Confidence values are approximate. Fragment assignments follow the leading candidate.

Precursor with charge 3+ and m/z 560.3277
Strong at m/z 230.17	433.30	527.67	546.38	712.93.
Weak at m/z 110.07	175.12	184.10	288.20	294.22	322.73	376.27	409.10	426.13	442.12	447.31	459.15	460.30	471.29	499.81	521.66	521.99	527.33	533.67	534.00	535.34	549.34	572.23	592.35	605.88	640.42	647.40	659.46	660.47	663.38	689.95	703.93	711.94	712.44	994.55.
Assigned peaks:
527.67 prec-H3PO4+++
230.17 intact tag
175.12 y1
647.40 b9-H3PO4++
288.20 y2
549.34 b7++
499.81 b6++
322.73 b2++
471.29 b5++
605.88 b8++
703.93 b10-H3PO4++
640.42 y6-H3PO4
294.22 b1++
Assignment: (+229.16)-K(+229.16)GPAEGVLT(+79.97)LR 0.99
Modifications: a TMT 6/10/11-plex tag on the N-terminus, a TMT 6/10/11-plex tag on K1 and phosphorylation on T9
Elemental formula: C66[13C]8H130N17[15N]2O22P
Monoisotopic mass: 1677.9585 Da
Error: +1.7 ppm
Bond coverage: 8 of 10
Neutral mass: 1677.961 Da

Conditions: Taxon: Mus musculus. Liver lysed in 8 M urea, reduced, alkylated and trypsin-digested. Peptides TMT-labelled and pooled, fractionated by high-pH reverse-phase HPLC into 12 fractions, IMAC phosphopeptide enrichment, then LC-MS/MS on a Q Exactive Plus. The protein sample was treated with trypsin for digestion. The spectra come from Q Exactive Plus, and fragmentation was by HCD.